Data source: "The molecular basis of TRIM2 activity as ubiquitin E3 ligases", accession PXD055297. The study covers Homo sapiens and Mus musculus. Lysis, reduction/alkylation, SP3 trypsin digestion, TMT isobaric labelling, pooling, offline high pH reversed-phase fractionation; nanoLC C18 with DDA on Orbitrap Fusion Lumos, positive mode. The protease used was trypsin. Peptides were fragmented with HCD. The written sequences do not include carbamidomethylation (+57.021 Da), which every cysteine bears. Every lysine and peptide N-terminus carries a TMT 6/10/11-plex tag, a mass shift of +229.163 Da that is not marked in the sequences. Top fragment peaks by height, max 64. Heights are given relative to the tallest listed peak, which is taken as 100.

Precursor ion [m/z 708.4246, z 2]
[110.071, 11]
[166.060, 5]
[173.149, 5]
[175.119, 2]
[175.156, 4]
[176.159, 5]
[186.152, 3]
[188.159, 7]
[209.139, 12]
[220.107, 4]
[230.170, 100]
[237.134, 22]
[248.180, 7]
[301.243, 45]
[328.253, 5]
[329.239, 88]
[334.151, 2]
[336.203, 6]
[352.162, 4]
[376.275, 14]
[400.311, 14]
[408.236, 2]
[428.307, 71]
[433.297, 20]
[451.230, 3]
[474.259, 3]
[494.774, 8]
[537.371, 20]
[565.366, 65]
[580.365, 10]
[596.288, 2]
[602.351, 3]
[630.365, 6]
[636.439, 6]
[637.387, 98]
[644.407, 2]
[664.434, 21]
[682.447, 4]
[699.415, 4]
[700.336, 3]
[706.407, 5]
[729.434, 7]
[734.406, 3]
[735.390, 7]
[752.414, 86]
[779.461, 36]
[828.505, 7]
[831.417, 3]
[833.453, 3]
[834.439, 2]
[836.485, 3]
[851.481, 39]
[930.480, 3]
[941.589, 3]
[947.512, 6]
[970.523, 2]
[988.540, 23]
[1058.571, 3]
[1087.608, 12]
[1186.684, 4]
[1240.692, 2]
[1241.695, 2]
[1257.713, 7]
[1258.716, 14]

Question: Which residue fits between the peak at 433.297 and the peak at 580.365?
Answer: The two peaks differ by 147.068; this matches phenylalanine (F), residue mass 147.068.

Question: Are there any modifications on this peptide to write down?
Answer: Yes, namely deamidation on N5.

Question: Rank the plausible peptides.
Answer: VVHVN[+0.9840]GFGK - 0.99

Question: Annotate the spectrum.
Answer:
110.07 imm H
209.14 internal VH-CO
230.17 cleaved tag
237.13 internal VH
301.24 a1
329.24 b1
336.20 internal VHV
352.16 internal HVN[+0.9840]
376.28 y1
400.31 a2
428.31 b2
433.30 y2
451.23 internal VHVN[+0.9840]
494.77 y7++
537.37 a3
565.37 b3
580.37 y3
636.44 a4
637.39 y4
664.43 b4
699.42 p-H2O++
735.39 y5-NH3
752.41 y5
779.46 b5
836.49 b6
851.48 y6
988.54 y7
1087.61 y8

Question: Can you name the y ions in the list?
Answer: y1, y2, y3, y4, y5, y6, y7 and y8.